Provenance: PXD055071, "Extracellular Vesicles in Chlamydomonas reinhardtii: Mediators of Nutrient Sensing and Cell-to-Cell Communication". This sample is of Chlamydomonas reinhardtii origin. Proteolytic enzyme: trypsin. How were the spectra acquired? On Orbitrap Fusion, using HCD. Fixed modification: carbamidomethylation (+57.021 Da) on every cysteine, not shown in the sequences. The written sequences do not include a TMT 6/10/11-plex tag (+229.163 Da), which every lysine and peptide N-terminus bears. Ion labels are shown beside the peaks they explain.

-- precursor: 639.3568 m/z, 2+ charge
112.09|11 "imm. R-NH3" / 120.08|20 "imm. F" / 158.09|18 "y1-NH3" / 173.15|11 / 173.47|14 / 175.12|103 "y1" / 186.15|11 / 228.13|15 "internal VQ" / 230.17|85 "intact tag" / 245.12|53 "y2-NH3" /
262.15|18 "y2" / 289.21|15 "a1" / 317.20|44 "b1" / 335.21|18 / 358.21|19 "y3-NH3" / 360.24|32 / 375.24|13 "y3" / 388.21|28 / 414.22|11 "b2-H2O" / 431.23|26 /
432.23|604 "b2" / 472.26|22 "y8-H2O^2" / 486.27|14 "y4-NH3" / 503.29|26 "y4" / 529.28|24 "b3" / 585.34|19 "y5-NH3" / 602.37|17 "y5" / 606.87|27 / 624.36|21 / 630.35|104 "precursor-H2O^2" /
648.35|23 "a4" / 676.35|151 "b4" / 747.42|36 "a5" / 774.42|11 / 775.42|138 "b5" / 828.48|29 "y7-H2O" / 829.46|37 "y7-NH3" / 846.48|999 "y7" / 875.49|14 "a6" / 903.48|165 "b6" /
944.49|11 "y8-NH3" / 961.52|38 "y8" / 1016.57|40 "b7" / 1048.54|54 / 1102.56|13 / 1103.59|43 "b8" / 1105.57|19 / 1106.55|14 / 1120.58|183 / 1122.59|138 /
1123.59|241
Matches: {"SDPFVQISR": 0.99}
Modified residues: only the fixed ones
Monoisotopic mass: 1276.6978 Da
Mass error: +0.9 ppm
Matched intensity: 78%
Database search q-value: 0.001
Organism: Chlamydomonas reinhardtii
Observed mass: 1276.699 Da